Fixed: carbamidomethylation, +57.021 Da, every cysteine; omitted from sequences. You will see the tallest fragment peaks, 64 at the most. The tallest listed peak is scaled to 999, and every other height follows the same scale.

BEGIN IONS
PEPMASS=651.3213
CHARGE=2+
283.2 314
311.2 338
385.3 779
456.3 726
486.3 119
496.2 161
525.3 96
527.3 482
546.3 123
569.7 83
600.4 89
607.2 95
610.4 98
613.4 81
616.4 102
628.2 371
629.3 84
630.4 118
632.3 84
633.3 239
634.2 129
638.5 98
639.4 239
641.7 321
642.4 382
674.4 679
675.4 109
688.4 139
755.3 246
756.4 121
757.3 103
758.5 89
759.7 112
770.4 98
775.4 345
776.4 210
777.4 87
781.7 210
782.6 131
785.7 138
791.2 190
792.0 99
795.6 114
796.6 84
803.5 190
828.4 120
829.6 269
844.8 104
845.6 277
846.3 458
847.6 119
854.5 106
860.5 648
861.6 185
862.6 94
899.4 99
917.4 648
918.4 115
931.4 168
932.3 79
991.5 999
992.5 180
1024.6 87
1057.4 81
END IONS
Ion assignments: 385.3 -> y3 +PLR, 456.3 -> y4 +A, 527.3 -> y5 +A, 674.4 -> y6 +F, 803.5 -> y7 +E, 860.5 -> y8 +G, 991.5 -> y9 +M, 496.2 -> y9++, 311.2 -> b2 +YF, 628.2 -> b5 +MGE, 775.4 -> b6 +F, 846.3 -> b7 +A, 917.4 -> b8 +A, 828.4 -> b7-H2O, 899.4 -> b8-H2O, 283.2 -> a2, 642.4 -> precursor-H2O++, 629.3 -> b5 isotope, 675.4 -> y6 isotope, 776.4 -> b6 isotope, 861.6 -> y8 isotope, 918.4 -> b8 isotope, 992.5 -> y9 isotope
Top hit: YFMGEFAAPLR
Probability: 99%
Monoisotopic mass: 1300.6274 Da; Intensity explained: 61%; Bonds covered: 7 of 10; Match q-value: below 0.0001; Neutral mass: 1300.628 Da

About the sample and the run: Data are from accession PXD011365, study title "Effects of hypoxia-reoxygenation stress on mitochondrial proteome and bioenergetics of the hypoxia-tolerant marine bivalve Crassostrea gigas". The material is from Magallana gigas. Experimental condition: material: gill mitochondria; extract: phosphoprotein-enriched mitochondrial proteins. The digesting enzyme was trypsin. Low-resolution MS/MS; allow 0.5 m/z on fragment masses.